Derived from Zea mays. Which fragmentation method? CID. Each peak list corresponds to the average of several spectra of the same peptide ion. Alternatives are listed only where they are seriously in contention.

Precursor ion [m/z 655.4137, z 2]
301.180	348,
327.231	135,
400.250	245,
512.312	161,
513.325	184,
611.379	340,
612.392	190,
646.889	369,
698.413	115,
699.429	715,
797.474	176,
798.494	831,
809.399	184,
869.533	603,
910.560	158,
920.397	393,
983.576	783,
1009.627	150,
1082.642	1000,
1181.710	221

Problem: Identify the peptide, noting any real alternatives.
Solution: KVVNAVSVIVGPK (prob. 99%)

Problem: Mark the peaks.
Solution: y3 at 301.180; b3 at 327.231; y4 at 400.250; b5 at 512.312; b6 at 611.379; b6 13C at 612.392; prec-NH3^2 at 646.889; b7 at 698.413; y7 at 699.429; b8 at 797.474; y8 at 798.494; y9 at 869.533; b9 at 910.560; y10 at 983.576; b10 at 1009.627; y11 at 1082.642; y12 at 1181.710

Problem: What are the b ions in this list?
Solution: b3, b5, b6, b7, b8, b9 and b10.

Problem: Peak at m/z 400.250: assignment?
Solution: m/z 400.250 is identified as y4, representing the last 4 residues (VGPK), charge 1+.